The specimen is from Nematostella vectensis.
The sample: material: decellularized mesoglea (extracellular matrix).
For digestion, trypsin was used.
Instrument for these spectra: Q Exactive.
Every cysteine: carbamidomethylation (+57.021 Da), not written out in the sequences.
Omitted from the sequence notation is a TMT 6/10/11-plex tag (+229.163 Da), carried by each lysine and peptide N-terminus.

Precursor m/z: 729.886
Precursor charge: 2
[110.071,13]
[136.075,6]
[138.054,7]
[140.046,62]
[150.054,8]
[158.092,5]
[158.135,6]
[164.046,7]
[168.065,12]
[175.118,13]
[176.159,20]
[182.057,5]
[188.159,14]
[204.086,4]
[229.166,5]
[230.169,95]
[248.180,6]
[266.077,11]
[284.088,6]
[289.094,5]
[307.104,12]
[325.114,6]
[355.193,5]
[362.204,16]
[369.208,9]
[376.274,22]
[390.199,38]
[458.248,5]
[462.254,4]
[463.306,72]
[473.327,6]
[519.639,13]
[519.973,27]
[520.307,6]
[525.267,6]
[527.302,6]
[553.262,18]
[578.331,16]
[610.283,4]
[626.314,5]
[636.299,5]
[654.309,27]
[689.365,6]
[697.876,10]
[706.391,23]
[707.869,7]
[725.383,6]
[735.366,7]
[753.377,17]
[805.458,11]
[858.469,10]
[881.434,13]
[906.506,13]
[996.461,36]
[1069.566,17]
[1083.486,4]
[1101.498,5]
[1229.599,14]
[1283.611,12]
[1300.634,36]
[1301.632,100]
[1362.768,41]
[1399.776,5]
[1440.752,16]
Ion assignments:
  136.075 imm. Y
  230.169 cleaved tag
  362.204 a1
  376.274 y1
  390.199 b1
  463.306 y2
  525.267 a2
  553.262 b2
  578.331 y3
  626.314 a3
  636.299 b3-H2O
  654.309 b3
  689.365 y4-NH3
  706.391 y4
  725.383 a4
  735.366 b4-H2O
  753.377 b4
  805.458 y5
  881.434 b5
  906.506 y6
  996.461 b6
  1069.566 y7
  1083.486 b7
Suggested sequence: CYTVQDSK
Certainty: secure
Intensity explained: 46%
Cleavages seen: 7 of 7
Residues whose order the peaks leave open: none